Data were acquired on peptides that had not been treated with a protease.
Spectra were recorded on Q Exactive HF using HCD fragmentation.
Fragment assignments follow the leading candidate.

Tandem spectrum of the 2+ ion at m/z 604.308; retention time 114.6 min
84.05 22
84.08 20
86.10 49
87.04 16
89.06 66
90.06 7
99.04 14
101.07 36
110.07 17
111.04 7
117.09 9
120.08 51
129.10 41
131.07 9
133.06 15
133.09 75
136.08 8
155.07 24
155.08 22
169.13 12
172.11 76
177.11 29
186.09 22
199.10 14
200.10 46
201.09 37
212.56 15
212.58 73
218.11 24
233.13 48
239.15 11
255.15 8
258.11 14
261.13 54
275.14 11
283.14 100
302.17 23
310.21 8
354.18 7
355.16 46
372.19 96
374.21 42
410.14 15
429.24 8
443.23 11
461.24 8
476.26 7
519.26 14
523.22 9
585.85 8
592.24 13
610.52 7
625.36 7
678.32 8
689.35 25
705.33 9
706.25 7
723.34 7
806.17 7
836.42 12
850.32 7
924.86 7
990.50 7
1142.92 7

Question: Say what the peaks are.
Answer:
y1 +A: 90.06
y2 +Q: 218.11
y3 +G: 275.14
y4 +P: 372.19
y5 +F: 519.26
b2 +M[+15.9949]L: 261.13
b3 +L: 374.21
b4 +S: 461.24
b6 +LD: 689.35
b7 +F: 836.42
b9 +PG: 990.50
y2-H2O: 200.10
y2-NH3: 201.09
y3-NH3: 258.11
y4-H2O: 354.18
y4-NH3: 355.16
b3-CH4SO: 310.21
b4-H2O: 443.23
a2: 233.13
internal PGQ: 283.14
internal LSLD: 429.24
imm(Q-NH3): 84.05
imm(L/I): 86.10
imm(Q): 101.07
imm(F): 120.08

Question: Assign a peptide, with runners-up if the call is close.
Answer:
- M[+15.9949]LLSLDFPGQA 0.99